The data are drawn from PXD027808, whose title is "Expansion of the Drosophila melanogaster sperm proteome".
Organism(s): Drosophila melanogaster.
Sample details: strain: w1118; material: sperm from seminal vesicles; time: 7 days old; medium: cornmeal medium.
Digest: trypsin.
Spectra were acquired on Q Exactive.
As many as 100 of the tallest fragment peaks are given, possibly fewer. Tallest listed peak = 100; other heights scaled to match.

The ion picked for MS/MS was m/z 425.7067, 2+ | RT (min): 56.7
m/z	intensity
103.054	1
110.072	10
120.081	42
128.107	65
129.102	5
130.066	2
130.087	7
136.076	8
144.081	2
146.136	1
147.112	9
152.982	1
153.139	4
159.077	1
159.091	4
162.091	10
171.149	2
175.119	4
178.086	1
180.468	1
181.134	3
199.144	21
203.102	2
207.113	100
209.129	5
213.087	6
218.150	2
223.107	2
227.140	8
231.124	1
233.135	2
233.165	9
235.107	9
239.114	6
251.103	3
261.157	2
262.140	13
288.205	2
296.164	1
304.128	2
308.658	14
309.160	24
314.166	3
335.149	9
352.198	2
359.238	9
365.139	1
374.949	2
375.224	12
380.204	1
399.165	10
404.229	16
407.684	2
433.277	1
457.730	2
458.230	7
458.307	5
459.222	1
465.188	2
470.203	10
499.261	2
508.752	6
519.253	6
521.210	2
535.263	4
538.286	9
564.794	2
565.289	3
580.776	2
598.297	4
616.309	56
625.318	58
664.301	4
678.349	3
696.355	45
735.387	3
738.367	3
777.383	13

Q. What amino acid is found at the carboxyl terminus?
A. K = lysine.

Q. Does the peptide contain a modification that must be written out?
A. No, there is none to report.

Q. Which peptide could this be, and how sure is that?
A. SFPDWAK
Probability: 98%

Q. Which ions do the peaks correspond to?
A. a2 at 207.113, y5 at 616.309, imm F at 120.081, y3 at 404.229, y5^2+ at 308.658, int. PDWA at 470.203, int. PDW at 399.165, b2 at 235.107, y1 at 147.112, y1-NH3 at 130.087, y4 at 519.253, y1-H2O at 129.102, y5-H2O at 598.297, imm W at 159.091, y2 at 218.150

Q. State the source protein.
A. Protein I'm not dead yet 2 (Indy2, Q9VDQ0), residues 548 to 554.